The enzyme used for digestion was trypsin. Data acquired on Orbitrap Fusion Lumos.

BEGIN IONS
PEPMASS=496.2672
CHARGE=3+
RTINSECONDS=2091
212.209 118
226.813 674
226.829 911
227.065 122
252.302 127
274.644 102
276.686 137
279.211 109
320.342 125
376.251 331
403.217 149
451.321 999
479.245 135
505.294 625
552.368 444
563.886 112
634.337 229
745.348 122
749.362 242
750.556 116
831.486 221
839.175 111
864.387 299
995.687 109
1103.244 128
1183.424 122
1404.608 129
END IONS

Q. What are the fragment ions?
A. 276.69 = y2²⁺, 376.25 = b1, 451.32 = y1, 505.29 = b2, 552.37 = y2, 634.34 = b3, 749.36 = b4, 864.39 = b5

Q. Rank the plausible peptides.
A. [+304.2071]-AEEDDATK[+304.2071] (secure, 99%)

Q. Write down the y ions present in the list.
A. y1 and y2.

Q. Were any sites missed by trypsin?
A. Count: 0.

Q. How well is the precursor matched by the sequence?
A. The calculated m/z comes out at 496.2675, for an error of -0.7 ppm.

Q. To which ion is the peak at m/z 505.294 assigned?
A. The peak at m/z 505.294 is b2: the first 2 residues (AE), charge 1+.